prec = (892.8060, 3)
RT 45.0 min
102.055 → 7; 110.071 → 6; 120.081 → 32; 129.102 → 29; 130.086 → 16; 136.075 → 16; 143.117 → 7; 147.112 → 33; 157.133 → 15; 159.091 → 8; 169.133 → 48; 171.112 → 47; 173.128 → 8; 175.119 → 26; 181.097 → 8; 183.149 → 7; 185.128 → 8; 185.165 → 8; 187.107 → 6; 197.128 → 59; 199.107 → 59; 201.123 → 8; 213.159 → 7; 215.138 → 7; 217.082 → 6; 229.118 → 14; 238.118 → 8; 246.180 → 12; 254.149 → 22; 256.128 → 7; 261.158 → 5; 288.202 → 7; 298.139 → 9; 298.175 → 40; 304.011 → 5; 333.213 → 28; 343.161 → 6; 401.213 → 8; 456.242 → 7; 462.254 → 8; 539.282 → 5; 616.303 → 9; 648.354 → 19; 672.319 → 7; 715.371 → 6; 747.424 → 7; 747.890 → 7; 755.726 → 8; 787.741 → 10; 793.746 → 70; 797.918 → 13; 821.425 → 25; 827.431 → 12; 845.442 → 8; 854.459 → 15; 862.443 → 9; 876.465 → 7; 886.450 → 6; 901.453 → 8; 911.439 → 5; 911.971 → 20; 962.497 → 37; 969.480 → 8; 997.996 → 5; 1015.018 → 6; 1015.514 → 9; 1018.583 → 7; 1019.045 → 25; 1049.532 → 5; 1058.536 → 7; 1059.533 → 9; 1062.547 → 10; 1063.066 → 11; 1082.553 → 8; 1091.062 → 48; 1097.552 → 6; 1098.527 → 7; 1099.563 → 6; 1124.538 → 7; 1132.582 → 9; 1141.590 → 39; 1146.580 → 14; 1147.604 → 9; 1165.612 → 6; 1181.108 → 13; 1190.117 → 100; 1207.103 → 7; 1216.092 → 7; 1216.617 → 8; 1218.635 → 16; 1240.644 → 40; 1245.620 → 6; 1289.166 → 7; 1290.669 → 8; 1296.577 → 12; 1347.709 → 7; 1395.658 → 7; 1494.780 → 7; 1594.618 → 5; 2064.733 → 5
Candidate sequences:
#1 VPTPTGSLTDLTFQAEK[Methyl]EVSVESVK (strong)
PTMs: methylation on K17
Calculated mass: 2675.3905 Da
Error: +2.1 ppm
Fragment assignments: 102.055 -> imm E, 120.081 -> imm F, 129.102 -> y1-H2O, 130.086 -> y1-NH3, 147.112 -> y1, 169.133 -> a2, 171.112 -> int(PT-CO), 173.128 -> int(SL-CO), 181.097 -> int(PT-H2O), 187.107 -> int(VS), 197.128 -> b2, 199.107 -> int(PT), 201.123 -> int(SL), 215.138 -> int(LT), 217.082 -> int(TD), 229.118 -> int(DL), 238.118 -> int(PTG-H2O), 246.180 -> y2, 256.128 -> int(PTG), 298.175 -> b3, 333.213 -> y3, 343.161 -> int(PTGS), 456.242 -> int(PTGSL), 462.254 -> y4, 648.354 -> y6, 747.424 -> y7, 793.746 -> y22+++, 797.918 -> y14++, 827.431 -> y23+++, 854.459 -> b9, 876.465 -> y8, 911.971 -> y16++, 962.497 -> y17++, 969.480 -> b10, 1015.018 -> b19++, 1015.514 -> b19++ isotope, 1018.583 -> y9, 1019.045 -> y18++, 1049.532 -> b20-H2O++, 1058.536 -> b20++, 1062.547 -> y19++, 1091.062 -> y20++, 1099.563 -> b21-NH3++, 1132.582 -> y21-H2O++, 1141.590 -> y21++, 1147.604 -> y10, 1165.612 -> b12-H2O, 1181.108 -> y22-H2O++, 1190.117 -> y22++, 1207.103 -> b23-H2O++, 1240.644 -> y23++, 1289.166 -> y24++

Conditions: Sample details: organism: Homo sapiens; material: ancient dental calculus; protein fraction: insoluble (GuHCl). Proteolysis: trypsin.